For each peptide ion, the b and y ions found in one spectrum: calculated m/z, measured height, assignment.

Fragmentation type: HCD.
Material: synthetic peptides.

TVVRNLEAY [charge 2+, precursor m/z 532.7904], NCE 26
```
182.081 [67] = y1
201.123 [24] = b2
253.118 [59] = y2
300.192 [1] = b3
342.214 [4] = b6^2
382.161 [3] = y3
406.735 [16] = b7^2
432.732 [1] = y7^2
442.253 [8] = b8^2
456.293 [3] = b4
570.336 [3] = b5
609.288 [1] = y5
683.420 [20] = b6
765.389 [7] = y6
812.462 [100] = b7
864.457 [48] = y7
883.500 [68] = b8
963.526 [1] = y8
```

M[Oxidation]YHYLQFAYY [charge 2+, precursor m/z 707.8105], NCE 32
```
182.081 [63] = y1
345.145 [59] = y2
426.689 [28] = b6^2
448.165 [28] = b3
500.223 [11] = b7^2
611.228 [34] = b4
724.312 [37] = b5
852.371 [100] = b6
999.439 [61] = b7
1070.476 [55] = b8
```

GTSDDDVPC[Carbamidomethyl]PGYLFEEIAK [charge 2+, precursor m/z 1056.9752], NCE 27
```
147.113 [2] = y1
159.076 [2] = b2
218.150 [3] = y2
331.234 [2] = y3
361.135 [3] = b4
460.277 [2] = y4
476.162 [5] = b5
589.319 [2] = y5
591.189 [9] = b6
663.824 [1] = y11^2
690.258 [32] = b7
712.350 [11] = y12^2
736.388 [5] = y6
761.884 [3] = y13^2
787.310 [1] = b8
849.472 [4] = y7
947.341 [3] = b9
1012.535 [1] = y8
1069.556 [1] = y9
1166.609 [25] = y10
1264.479 [1] = b12
1326.640 [4] = y11
1423.693 [100] = y12
1522.761 [3] = y13
1637.788 [2] = y14
```

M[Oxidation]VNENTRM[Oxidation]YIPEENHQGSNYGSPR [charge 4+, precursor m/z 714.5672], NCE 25
```
247.111 [13] = b2
272.172 [1] = y2
359.204 [1] = y3
361.154 [3] = b3
416.225 [2] = y4
431.198 [1] = b7^2
483.225 [1] = y9^2
490.197 [1] = b4
504.716 [7] = b8^2
524.566 [15] = y14^3
551.755 [2] = y10^2
562.261 [1] = y15^3
579.289 [1] = y5
586.247 [18] = b9^2
604.240 [1] = b5
608.776 [3] = y11^2
630.942 [1] = b15^3
642.789 [12] = b10^2
673.298 [3] = y12^2
673.628 [1] = b16^3
691.316 [1] = b11^2
693.331 [1] = y6
705.287 [1] = b6
717.661 [1] = y18^3
737.819 [2] = y13^2
751.343 [4] = y19^3
780.363 [1] = y7
786.345 [100] = y14^2
789.357 [5] = y20^3
820.358 [1] = b13^2
832.372 [6] = y21^3
837.385 [7] = y8
842.887 [3] = y15^2
861.388 [1] = b7
870.386 [49] = y22^3
903.409 [5] = y23^3
924.419 [2] = y16^2
965.444 [3] = y9
997.937 [1] = y17^2
1008.424 [1] = b8
1038.449 [2] = b17^2
1171.487 [2] = b9
1284.571 [3] = b10
```